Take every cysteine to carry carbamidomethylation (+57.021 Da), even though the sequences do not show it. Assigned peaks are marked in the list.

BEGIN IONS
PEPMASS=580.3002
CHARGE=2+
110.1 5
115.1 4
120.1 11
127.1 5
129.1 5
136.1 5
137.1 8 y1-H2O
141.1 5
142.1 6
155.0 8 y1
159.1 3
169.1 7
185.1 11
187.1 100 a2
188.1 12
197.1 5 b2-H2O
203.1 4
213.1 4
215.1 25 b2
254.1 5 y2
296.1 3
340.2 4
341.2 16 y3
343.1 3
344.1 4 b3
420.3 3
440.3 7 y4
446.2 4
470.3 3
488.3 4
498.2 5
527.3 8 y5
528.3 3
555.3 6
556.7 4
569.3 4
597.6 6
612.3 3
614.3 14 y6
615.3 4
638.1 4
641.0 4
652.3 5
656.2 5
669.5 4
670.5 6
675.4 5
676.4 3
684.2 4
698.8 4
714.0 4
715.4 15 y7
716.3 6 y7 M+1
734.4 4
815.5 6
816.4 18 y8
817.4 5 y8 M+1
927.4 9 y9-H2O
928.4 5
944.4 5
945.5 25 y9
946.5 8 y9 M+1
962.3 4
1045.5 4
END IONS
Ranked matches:
1. DVETTSSVSVK[Label:13C(6)15N(2)]	99%
Formula: C41[13C]6H82N10[15N]2O21
Calculated mass: 1158.5859 Da
Precursor error: -0.1 ppm
Bond coverage: 9 of 10
Protein match: BRCA1-A complex subunit RAP80 (UIMC1, Q96RL1)
Stretches of unproven order: D1-V2

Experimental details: Derived from Homo sapiens. Spectra were acquired on Orbitrap Fusion. Fragments were measured at unit resolution, so match them within 0.5 m/z.